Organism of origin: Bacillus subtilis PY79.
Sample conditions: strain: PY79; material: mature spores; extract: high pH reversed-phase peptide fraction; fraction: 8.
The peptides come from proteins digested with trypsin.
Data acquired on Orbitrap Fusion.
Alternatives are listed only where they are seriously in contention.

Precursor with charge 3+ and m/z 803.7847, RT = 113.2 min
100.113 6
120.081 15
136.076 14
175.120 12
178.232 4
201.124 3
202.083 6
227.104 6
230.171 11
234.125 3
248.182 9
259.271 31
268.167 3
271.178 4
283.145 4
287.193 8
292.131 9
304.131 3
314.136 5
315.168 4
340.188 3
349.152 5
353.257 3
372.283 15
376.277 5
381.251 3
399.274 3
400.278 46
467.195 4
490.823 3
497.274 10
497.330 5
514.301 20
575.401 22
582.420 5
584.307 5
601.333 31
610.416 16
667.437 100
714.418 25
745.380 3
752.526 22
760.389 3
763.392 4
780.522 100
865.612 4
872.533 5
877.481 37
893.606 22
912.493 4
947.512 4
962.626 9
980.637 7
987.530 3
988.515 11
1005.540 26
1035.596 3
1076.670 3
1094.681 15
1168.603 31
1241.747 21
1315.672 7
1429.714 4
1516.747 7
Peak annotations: 175.12 (y1+ +R), 514.30 (y4+ +PEL), 601.33 (y5+ +S), 714.42 (y6+ +I), 877.48 (y7+ +Y), 1005.54 (y8+ +Q), 1168.60 (y9+ +Y), 1315.67 (y10+ +F), 1429.71 (y11+ +N), 1516.75 (y12+ +S), 287.19 (b1+ +[+229.1629]-G), 400.28 (b2+ +I), 497.33 (b3+ +P), 610.42 (b4+ +L), 667.44 (b5+ +G), 780.52 (b6+ +L), 893.61 (b7+ +I), 980.64 (b8+ +S), 1094.68 (b9+ +N), 1241.75 (b10+ +F), 271.18 (y2-NH3+), 497.27 (y4-NH3+), 584.31 (y5-NH3+), 987.53 (y8-H2O+), 988.52 (y8-NH3+), 962.63 (b8-H2O+), 1076.67 (b9-H2O+), 372.28 (a2+), 582.42 (a4+), 752.53 (a6+), 865.61 (a7+), 201.12 (IS internal), 202.08 (SN internal), 227.10 (PE internal), 268.17 (PLG internal), 292.13 (YQ internal), 314.14 (SPE internal), 315.17 (ISN internal), 340.19 (PEL internal), 349.15 (SNF internal), 381.25 (IPLG internal), 120.08 (imm F), 136.08 (imm Y), 230.17 (whole tag)
Potential peptides: {"[+229.1629]-GIPLGLISNFYQYISPELR": "99%"}
Molecular formula: C111[13C]4H178N25[15N]O30
Monoisotopic mass: 2408.3307 Da
Precursor mass error: +0.7 ppm
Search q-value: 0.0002
Protein match: Spore coat polysaccharide biosynthesis protein SpsB (spsB, P39622)
Protein's organism: Bacillus subtilis
Measured neutral mass: 2408.332 Da
Order taken from the database: P16-L18